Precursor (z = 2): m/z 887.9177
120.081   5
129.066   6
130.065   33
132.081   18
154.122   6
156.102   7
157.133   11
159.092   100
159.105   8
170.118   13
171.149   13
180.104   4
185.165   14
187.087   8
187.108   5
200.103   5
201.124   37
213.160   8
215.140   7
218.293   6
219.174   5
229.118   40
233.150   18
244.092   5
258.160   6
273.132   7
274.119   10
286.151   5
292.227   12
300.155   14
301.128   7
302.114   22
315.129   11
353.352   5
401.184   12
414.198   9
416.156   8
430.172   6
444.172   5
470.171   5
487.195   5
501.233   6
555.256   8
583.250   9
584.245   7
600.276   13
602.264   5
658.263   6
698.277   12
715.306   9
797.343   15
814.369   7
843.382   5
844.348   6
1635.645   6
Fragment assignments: [(233.15, "y2"), (229.12, "b2"), (300.16, "b3"), (414.20, "b4"), (600.28, "b5"), (715.31, "b6"), (814.37, "b7"), (215.14, "y2-H2O"), (583.25, "b5-NH3"), (698.28, "b6-NH3"), (797.34, "b7-NH3"), (201.12, "a2"), (185.17, "int VI-CO"), (200.10, "int AQ"), (213.16, "int VI"), (244.09, "int QD"), (273.13, "int NW-CO"), (274.12, "int WD-CO"), (301.13, "int NW"), (302.11, "int WD"), (315.13, "int AQD"), (401.18, "int WDV"), (416.16, "int NWD"), (430.17, "int QDW"), (444.17, "int EAQD"), (487.20, "int ANWD"), (159.09, "immonium W")]
Top candidate: DLANWDVEAQDWVIT
Estimated confidence: almost certain
PTMs: none
Elemental formula: C80H115N19O27
Measured neutral mass: 1773.821 Da
Cleavage: one end was not made by the enzyme
Order not shown by the fragments: D1-L2, E8-V13, I14-T15

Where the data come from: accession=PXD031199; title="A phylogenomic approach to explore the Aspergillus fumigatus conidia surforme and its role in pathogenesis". The sample: material: conidial surface peptides (trypsin shaving); medium: potato dextrose agar. Protease for the digest: trypsin. The measurements were made on Q Exactive HF.